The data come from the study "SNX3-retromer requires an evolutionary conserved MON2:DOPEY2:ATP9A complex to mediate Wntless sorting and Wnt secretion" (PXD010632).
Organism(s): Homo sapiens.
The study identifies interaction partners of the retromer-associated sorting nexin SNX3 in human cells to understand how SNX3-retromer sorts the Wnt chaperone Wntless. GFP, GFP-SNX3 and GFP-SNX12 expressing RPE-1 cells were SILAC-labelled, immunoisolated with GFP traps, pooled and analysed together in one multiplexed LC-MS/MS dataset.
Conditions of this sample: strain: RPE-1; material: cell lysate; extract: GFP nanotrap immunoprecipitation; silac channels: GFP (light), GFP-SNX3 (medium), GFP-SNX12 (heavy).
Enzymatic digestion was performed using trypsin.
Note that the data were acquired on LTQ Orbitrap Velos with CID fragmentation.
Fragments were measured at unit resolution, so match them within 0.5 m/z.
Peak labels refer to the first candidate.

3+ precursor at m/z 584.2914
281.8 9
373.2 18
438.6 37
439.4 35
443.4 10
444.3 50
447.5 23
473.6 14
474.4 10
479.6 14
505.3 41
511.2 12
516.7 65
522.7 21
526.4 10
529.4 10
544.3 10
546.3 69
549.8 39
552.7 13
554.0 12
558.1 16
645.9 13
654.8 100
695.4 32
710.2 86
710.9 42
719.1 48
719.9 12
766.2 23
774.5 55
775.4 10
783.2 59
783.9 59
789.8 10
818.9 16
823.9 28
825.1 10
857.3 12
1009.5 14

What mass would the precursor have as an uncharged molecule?
1749.852 Da, from (m/z − 1.00728) × 3.

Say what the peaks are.
373.2,y3+
444.3,y4+
479.6,y12+++
505.3,y9++
546.3,y14+++
695.4,y6+
719.1,y12++
783.2,y13++
818.9,y14++
857.3,b7+
1009.5,y9+

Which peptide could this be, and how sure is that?
* NAEQYK[+8.0142]DQADK[+8.0142]ASTR[+10.0083] (99%)

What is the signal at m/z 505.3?
It is y9++ at m/z 505.3: the last 9 residues (DQADKASTR), charge 2+.

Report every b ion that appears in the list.
b7.

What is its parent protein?
Myosin-9 (MYH9, P35579), residues 1857 to 1871.

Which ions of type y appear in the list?
y3, y4, y6, y9, y12, y13 and y14.